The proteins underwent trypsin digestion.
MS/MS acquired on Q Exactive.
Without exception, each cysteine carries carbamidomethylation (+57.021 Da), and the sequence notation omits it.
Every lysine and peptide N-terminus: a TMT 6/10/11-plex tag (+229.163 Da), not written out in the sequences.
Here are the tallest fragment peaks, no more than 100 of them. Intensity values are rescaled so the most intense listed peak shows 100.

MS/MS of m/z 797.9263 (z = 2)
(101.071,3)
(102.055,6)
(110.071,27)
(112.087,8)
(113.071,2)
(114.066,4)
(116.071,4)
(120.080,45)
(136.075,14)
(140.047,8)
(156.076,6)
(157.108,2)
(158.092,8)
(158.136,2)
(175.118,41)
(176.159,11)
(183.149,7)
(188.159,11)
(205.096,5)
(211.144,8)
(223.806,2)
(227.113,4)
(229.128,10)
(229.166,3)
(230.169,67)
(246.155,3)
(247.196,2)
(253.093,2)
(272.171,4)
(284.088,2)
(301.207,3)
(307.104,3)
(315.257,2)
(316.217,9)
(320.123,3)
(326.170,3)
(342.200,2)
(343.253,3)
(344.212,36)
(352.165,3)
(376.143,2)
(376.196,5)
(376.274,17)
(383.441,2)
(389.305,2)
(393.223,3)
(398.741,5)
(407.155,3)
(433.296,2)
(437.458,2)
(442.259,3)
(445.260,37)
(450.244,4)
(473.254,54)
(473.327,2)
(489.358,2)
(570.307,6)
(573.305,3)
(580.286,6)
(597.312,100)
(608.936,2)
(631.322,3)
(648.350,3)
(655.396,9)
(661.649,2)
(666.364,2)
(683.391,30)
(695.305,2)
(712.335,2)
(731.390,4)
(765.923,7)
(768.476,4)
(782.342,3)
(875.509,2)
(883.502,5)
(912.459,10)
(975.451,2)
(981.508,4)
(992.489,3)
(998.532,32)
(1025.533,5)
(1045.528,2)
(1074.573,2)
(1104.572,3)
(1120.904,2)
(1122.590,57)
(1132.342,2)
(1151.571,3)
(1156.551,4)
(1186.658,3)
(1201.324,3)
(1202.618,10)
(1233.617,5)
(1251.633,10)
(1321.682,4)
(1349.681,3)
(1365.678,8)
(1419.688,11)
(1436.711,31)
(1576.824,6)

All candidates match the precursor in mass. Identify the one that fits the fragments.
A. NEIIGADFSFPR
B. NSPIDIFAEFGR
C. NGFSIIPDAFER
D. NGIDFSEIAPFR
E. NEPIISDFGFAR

Choose E, NEPIISDFGFAR. Looking at matched b and y ions, we get 6 for A, 3 for B, 3 for C, 4 for D and 18 for E.

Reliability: confident, 99%
Fragment assignments:
102.055	imm E
112.087	imm R-NH3
120.080	imm F
157.108	y_1-H2O
158.092	y_1-NH3
175.118	y_1
183.149	internal PI-CO
205.096	internal FG
211.144	internal PI
229.128	y_2-NH3
230.169	tag ion
246.155	y_2
316.217	a_1
320.123	internal DFG
344.212	b_1
352.165	internal FGF
376.196	y_3-NH3
393.223	y_3
407.155	internal SDFG
445.260	a_2
450.244	y_4
473.254	b_2
570.307	b_3
580.286	y_5-NH3
597.312	y_5
655.396	a_4
666.364	b_4-NH3
683.391	b_4
712.335	y_6
782.342	y_7-NH3
883.502	b_6
912.459	y_8
981.508	b_7-NH3
998.532	b_7
1025.533	y_9
1104.572	y_10-H2O
1122.590	y_10
1202.618	b_9
1233.617	y_11-H2O
1251.633	y_11
1349.681	b_10